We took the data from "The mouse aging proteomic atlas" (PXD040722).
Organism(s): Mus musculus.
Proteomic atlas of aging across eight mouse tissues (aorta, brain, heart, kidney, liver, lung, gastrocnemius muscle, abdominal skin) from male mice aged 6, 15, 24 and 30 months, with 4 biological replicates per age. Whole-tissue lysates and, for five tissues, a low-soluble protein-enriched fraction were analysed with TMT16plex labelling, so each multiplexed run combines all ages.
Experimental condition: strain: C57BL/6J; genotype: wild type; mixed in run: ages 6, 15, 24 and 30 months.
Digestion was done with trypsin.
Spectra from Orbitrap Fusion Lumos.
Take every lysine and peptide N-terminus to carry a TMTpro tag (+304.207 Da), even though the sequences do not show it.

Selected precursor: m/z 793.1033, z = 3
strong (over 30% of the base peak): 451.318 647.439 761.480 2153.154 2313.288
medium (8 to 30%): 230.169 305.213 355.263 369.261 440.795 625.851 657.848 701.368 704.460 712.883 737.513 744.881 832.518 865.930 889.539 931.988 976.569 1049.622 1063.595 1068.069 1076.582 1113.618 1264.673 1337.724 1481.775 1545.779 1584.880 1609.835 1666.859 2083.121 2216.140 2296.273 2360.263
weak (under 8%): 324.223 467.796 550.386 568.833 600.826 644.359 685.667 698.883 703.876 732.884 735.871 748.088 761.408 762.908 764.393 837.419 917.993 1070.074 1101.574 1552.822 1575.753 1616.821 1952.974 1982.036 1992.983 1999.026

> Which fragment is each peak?
451.318 y1 | 647.439 y3 | 761.480 y5 | 704.460 y4 | 1049.622 b4-CH4SO | 976.569 y8 | 889.539 y7 | 1264.673 y11 | 1113.618 b4 | 1481.775 b9-CH4SO | 1666.859 b12-CH4SO | 1609.835 b11-CH4SO | 832.518 y6 | 1063.595 y9 | 865.930 b12++ | 701.368 b7++ | 1337.724 b7-CH4SO | 657.848 b6++ | 305.213 intact tag | 1545.779 b9 | 744.881 b8++ | 737.513 b1 | 369.261 b1++ | 550.386 y2 | 1552.822 b10-CH4SO | 324.223 y3++ | 600.826 b5++ | 837.419 b11++ | 1616.821 b10 | 764.393 b9-H2O++ | 735.871 b8-H2O++

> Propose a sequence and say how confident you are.
KM(ox)NDSNSSGAGGPVK - 0.99

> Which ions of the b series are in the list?
b1, b4, b5, b6, b7, b8, b9, b10, b11 and b12.

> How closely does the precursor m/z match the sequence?
By calculation the m/z is 793.1036, which means an error of -0.3 ppm.

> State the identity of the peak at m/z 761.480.
The ion observed at m/z 761.480 is y5. It represents the last 5 residues (GGPVK), charge 1+.

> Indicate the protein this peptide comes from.
Ras-related protein Rab-8B (Rab8b, P61028), residues 176 to 190.